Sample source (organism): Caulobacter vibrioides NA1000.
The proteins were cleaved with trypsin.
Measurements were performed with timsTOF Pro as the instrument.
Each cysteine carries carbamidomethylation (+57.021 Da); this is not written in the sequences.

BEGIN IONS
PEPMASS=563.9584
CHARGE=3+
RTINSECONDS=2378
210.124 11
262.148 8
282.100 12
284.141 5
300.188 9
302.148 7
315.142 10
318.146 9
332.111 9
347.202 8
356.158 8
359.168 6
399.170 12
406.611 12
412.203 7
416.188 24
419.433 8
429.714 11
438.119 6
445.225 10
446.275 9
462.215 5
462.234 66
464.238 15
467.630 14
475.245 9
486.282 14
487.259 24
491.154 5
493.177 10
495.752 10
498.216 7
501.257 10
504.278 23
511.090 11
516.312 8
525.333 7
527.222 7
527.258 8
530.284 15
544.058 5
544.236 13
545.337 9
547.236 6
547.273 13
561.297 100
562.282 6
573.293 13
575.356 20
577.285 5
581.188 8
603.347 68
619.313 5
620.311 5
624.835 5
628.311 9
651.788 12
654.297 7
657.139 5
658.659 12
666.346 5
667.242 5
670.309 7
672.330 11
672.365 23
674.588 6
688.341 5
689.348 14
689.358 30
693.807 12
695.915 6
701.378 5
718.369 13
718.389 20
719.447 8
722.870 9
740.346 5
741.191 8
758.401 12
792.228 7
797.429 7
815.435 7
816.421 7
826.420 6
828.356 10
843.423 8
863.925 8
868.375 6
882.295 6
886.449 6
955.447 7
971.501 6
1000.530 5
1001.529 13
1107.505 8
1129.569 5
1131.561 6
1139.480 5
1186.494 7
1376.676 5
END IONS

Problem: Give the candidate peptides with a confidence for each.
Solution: KDFLVDPWQVAESR
Confidence in the match: 0.99
Competing matches: nothing close

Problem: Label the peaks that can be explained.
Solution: 262.148 y2 | 429.714 y7-NH3 2+ | 462.234 y4 | 487.259 b4-NH3 | 501.257 b8 2+ | 504.278 b4 | 527.222 internal DPWQ | 561.297 y5 | 575.356 a5 | 603.347 b5 | 672.330 y6-NH3 | 689.358 y6 | 718.369 b6 | 797.429 b7-H2O | 815.435 b7 | 955.447 y8-NH3 | 1001.529 b8 | 1129.569 b9